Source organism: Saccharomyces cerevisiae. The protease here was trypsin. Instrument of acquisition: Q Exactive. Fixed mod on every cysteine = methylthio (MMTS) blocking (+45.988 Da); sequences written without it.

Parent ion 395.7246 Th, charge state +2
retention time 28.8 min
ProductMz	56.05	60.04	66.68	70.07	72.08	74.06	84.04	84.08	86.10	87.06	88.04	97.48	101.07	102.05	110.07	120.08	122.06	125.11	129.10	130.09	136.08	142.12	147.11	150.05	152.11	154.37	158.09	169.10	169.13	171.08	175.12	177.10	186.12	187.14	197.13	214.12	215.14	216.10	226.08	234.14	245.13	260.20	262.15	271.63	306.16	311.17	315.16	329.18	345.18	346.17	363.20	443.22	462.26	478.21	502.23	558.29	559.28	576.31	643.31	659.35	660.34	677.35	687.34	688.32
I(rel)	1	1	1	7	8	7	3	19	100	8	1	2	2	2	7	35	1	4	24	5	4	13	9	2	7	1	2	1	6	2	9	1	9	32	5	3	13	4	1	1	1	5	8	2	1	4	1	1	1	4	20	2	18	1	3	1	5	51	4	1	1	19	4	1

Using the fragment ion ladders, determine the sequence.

In neutral form, the 2+ precursor at m/z 395.7246 has a mass of 789.435 Da.

Here is the y series, read from the C-terminus and starting from water plus a proton (19.018):
y1 175.12: +156.10 = R
y2 262.15: +87.03 = S
y3 363.20: +101.05 = T
y4 462.26: +99.06 = V
y5 576.31: +114.05 = N
y6 677.35: +101.04 = T
Spacing between the final y ion and MH+: 113.09 = L/I

With a proton (1.007) as the starting point, the b ladder from the N-terminus reads:
b2 215.14: +214.13 = a gap that may be L/I + T (this step gives no order)
b3 329.18: +114.04 = N

LTNVTSR, calculated mass 789.434 Da, is the peptide that was matched. The masses do not tell L from I, so that choice is not read from the ladders.

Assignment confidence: secure, 99%
Identified fragments: 175.12 y1 | 262.15 y2 | 363.20 y3 | 462.26 y4 | 576.31 y5 | 677.35 y6 | 215.14 b2 | 329.18 b3 | 158.09 y1-NH3 | 245.13 y2-NH3 | 346.17 y3-NH3 | 559.28 y5-NH3 | 659.35 y6-H2O | 197.13 b2-H2O | 311.17 b3-H2O | 187.14 a2 | 186.12 int NV-CO | 214.12 int NV | 216.10 int TN | 315.16 int TNV | 60.04 imm. S | 72.08 imm. V | 74.06 imm. T | 86.10 imm. L/I | 87.06 imm. N